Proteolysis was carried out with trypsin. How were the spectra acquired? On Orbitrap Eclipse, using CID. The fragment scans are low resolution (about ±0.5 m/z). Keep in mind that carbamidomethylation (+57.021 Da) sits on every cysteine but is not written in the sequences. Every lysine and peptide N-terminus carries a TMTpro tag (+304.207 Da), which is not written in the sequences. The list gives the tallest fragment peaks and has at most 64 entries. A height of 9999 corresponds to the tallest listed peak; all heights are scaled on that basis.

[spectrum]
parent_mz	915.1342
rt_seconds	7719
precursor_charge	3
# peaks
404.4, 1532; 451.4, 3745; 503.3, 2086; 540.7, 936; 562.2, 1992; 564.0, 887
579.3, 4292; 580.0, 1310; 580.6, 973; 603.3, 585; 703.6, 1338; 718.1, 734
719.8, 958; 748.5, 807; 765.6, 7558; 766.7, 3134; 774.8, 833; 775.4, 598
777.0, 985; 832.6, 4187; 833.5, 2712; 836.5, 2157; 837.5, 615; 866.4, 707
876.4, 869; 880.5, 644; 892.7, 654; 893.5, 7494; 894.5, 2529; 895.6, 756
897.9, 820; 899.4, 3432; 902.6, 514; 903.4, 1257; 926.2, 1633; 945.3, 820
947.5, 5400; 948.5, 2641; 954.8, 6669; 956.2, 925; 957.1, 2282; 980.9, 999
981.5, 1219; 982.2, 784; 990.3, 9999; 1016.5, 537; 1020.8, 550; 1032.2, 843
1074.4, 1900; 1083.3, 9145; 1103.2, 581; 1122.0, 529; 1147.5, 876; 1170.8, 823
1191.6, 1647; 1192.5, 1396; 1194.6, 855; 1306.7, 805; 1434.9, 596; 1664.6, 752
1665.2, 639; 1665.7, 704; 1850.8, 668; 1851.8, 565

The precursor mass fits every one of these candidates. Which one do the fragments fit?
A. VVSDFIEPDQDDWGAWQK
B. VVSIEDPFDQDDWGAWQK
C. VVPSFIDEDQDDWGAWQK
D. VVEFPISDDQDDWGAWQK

B, which is VVSIEDPFDQDDWGAWQK.

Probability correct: 99%
Peak assignments: 404.4 -> b1; 451.4 -> y1; 503.3 -> b2; 579.3 -> y2; 703.6 -> b4; 718.1 -> b10++; 719.8 -> y9++; 748.5 -> y3-NH3; 765.6 -> y3; 766.7 -> y3 13C; 775.4 -> b11++; 777.0 -> y10++; 832.6 -> b5; 833.5 -> b5 13C; 836.5 -> y4; 837.5 -> y4 13C; 876.4 -> y5-NH3; 893.5 -> y5; 894.5 -> y5 13C; 926.2 -> b13++; 947.5 -> b6; 948.5 -> b6 13C; 954.8 -> b14++; 956.2 -> y13++; 980.9 -> b15-H2O++; 990.3 -> b15++; 1016.5 -> a7; 1020.8 -> y14++; 1083.3 -> b16++; 1147.5 -> b17++; 1170.8 -> y17++; 1191.6 -> b8; 1192.5 -> b8 13C; 1194.6 -> y7; 1306.7 -> b9; 1434.9 -> b10; 1664.6 -> b12; 1850.8 -> b13; 1851.8 -> b13 13C